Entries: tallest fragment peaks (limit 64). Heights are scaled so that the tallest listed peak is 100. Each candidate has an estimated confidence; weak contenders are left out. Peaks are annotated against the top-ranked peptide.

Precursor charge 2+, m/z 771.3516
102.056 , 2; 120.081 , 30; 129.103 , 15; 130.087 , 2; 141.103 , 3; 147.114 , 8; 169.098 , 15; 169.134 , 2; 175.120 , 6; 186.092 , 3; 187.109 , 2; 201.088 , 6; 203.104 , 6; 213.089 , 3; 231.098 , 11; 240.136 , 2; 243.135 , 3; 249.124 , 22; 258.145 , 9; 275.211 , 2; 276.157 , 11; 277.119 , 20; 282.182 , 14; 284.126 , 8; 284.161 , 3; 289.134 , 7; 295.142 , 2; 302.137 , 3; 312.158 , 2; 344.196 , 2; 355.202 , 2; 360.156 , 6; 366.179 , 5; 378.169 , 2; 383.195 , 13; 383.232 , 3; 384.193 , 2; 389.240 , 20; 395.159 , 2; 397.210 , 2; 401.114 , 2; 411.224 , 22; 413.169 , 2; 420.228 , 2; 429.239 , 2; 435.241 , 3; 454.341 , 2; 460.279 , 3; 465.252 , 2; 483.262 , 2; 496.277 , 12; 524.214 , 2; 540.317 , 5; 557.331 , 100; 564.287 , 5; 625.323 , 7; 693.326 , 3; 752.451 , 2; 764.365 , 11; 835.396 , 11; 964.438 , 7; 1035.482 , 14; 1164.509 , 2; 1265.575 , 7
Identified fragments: y1+ +K = 147.114, y2+ +K = 275.211, y3+ +C[Carbamidomethyl] = 435.241, y4+ +E = 564.287, y5+ +E = 693.326, y6+ +A = 764.365, y7+ +A = 835.396, y8+ +E = 964.438, y9+ +A = 1035.482, y10+ +E = 1164.509, y11+ +T = 1265.575, b2+ +FE = 277.119, b3+ +T = 378.169, y1-H2O+ = 129.103, y1-NH3+ = 130.087, b3-H2O+ = 360.156, a2+ = 249.124, TEA-H2O internal = 284.126, TEA internal = 302.137, E immonium = 102.056, F immonium = 120.081
ID: FETEAEAAEEC[Carbamidomethyl]KK
Confidence in the match: 90%
Other candidates: none
Molecular formula: C64H100N16O26S
Monoisotopic mass: 1540.6715 Da
Explained intensity: 36%
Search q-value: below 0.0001
Source protein: Obg-like ATPase 1 (NCU02044, Q7SF34)
Precursor neutral mass: 1540.689 Da
Order not shown by the fragments: F1-E2

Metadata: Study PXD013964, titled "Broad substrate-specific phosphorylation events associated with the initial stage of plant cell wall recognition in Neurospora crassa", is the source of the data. Species sampled: Neurospora crassa. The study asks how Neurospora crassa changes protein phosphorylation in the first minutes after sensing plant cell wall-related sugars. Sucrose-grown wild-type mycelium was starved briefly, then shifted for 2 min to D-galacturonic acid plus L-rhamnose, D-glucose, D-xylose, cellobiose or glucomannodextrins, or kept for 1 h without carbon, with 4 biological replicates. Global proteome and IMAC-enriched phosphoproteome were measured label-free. Conditions of this sample: strain: FGSC 2489; genotype: wild type; medium: Vogel's salts, pre-grown on 2% sucrose; treatment: cellobiose; dose: 0.5%; time: 2 minute. Enzyme: trypsin. Spectra from Q Exactive.